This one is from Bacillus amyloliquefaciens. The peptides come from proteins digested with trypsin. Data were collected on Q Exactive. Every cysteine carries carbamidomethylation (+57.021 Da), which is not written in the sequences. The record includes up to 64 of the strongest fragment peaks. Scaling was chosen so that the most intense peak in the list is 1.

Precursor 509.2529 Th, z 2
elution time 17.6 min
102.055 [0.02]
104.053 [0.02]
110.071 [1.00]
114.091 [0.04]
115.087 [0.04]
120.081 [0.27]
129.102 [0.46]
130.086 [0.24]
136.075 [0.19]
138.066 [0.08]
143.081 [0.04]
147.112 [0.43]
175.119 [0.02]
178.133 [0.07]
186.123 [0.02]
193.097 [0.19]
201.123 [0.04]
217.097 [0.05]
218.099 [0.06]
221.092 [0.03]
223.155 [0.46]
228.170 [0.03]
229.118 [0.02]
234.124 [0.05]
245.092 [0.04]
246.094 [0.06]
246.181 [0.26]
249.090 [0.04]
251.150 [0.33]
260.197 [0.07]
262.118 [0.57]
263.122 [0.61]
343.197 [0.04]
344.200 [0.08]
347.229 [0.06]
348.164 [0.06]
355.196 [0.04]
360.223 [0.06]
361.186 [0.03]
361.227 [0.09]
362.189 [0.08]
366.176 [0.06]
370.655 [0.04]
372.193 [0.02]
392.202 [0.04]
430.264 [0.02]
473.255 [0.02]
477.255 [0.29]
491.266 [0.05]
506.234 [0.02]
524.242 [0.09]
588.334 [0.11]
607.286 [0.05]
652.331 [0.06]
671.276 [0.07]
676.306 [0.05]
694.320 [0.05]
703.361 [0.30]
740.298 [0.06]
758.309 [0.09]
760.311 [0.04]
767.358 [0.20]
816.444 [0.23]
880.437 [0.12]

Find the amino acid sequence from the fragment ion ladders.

The 2+ precursor at m/z 509.2529 corresponds to a neutral mass of 1016.491 Da.

Starting from water plus a proton (19.018), the y series reads from the C-terminus:
y1 147.112: +128.094 = K
y2 260.197: +113.085 = L/I
y3 347.229: +87.032 = S
y ion 652.331: +305.102 = a gap of unknown composition
y ion 767.358: +115.027 = D
y ion 880.437: +113.079 = L/I
MH+ - last y ion: 137.06 = H

Start at 1.007 (a proton) and follow the b series from the N-terminus:
b2 251.150: +250.143 = possibly H + L/I
b3 366.176: +115.026 = D
b5 524.242: +158.066 = possibly A + S, or G + T
b6 671.276: +147.034 = M(+15.99)
b7 758.309: +87.033 = S
Gap between the last b ion and the whole peptide (MH+, less water): 241.18 = possibly K + L/I

Combined: HLD[158.066 Da]M[+15.9949]SLK. These steps give only the mass of each gap. L is written for L/I.

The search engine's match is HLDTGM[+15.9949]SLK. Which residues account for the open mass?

158.066 Da is TG, whose residues add up to 158.069.
Peptide mass: 1016.496 Da (calculated).

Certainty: 99%
Labelled peaks:
104.053 → immonium M
110.071 → immonium H
129.102 → y1-H2O
130.086 → y1-NH3
147.112 → y1
201.123 → int(SL)
223.155 → a2
229.118 → int(LD)
251.150 → b2
260.197 → y2
347.229 → y3
348.164 → b3-H2O
366.176 → b3
370.655 → b7-H2O²⁺
430.264 → y4-CH4SO
477.255 → parent-CH4SO²⁺
506.234 → b5-H2O
524.242 → b5
588.334 → y6-CH4SO
607.286 → b6-CH4SO
652.331 → y6
671.276 → b6
703.361 → y7-CH4SO
740.298 → b7-H2O
758.309 → b7
767.358 → y7
816.444 → y8-CH4SO
880.437 → y8